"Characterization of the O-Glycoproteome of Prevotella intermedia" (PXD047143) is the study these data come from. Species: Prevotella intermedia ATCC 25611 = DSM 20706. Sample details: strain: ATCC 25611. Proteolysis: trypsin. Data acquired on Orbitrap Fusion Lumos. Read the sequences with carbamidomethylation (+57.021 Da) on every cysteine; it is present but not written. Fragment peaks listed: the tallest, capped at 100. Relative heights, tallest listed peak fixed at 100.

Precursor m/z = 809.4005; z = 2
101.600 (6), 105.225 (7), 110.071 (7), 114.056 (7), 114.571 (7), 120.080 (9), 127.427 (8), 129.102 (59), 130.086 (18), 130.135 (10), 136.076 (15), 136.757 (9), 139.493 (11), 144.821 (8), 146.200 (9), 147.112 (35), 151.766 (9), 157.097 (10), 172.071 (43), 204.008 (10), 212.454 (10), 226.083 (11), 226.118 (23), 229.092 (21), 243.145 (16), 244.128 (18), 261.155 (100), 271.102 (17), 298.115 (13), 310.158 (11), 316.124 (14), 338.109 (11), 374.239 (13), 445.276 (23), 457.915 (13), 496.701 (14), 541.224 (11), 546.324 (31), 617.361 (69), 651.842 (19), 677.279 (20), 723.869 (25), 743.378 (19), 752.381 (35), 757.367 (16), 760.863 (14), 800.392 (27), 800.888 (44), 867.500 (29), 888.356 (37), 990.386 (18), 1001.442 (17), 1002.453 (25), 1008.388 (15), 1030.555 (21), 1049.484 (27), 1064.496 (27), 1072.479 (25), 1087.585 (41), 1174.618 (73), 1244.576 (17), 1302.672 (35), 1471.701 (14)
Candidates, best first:
- NGGSGASGYHIATALNK | very strong
Modified residues: none; Molecular formula: C68H108N22O24; Theoretical neutral mass: 1616.7907 Da; Error: -2.6 ppm; Intensity explained: 68%; Backbone bonds with an ion: 14 of 16; Neutral mass: 1616.786 Da; Specificity: one end was not made by the enzyme; Residues whose order the peaks leave open: G5-A6, G8-Y9
Marked peaks:
261.155	y2
1174.618	y11
617.361	y6
129.102	y1-H2O
800.888	prec-NH3(2+)
172.071	b2
1087.585	y10
888.356	b10
752.381	y16(2+)
1302.672	y13
147.112	y1
546.324	y5
867.500	y8
800.392	prec-H2O(2+)
1072.479	b12
723.869	y15(2+)
445.276	y4
229.092	b3
743.378	y16-H2O(2+)
651.842	y13(2+)
244.128	y2-NH3
130.086	y1-NH3
1001.442	b11
243.145	y2-H2O
136.076	immonium Y
1471.701	b16
316.124	b4
298.115	b4-H2O
374.239	y3
110.071	immonium H